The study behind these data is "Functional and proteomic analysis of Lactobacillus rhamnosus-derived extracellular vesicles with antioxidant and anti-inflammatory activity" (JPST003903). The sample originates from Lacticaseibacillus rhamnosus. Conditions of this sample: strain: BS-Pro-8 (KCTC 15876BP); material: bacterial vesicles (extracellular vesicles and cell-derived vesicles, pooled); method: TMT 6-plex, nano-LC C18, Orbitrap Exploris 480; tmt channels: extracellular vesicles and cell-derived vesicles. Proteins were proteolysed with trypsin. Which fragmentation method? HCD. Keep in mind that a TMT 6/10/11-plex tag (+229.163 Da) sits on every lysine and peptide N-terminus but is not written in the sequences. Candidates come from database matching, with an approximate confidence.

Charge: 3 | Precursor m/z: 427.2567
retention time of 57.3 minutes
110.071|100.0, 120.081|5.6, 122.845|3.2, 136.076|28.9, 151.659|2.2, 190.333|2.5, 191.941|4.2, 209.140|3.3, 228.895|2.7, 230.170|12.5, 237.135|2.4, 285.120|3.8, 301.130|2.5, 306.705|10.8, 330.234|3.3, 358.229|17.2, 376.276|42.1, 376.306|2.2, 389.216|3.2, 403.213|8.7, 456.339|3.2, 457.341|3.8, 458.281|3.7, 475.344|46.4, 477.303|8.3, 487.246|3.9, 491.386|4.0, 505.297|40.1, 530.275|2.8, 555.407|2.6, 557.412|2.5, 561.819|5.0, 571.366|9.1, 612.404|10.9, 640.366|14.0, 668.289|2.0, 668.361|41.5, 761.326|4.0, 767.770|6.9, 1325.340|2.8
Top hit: GAFYHVK, probability 98%
Elemental formula: C56[13C]8H96N12[15N]2O13 | Monoisotopic mass: 1278.7490 Da | Mass error: -0.6 ppm | Matched intensity: 83% | Cleavages seen: 5 of 6 | Source protein: Valine--tRNA ligase (valS, A0AB74ICL7) | Position in protein: 199-205 | Protein's organism: Lacticaseibacillus rhamnosus | Measured neutral mass: 1278.748 Da | Order taken from the database: G1-A2
Identified fragments: 110.071 is Imm-H, 120.081 is Imm-F, 136.076 is Imm-Y, 209.140 is HV-CO internal, 230.170 is intact tag, 237.135 is HV internal, 301.130 is YH internal, 306.705 is y(3)++, 330.234 is a(2), 358.229 is b(2), 376.276 is y(1), 403.213 is b(5)++, 475.344 is y(2), 477.303 is a(3), 505.297 is b(3), 612.404 is y(3), 640.366 is a(4), 668.361 is b(4)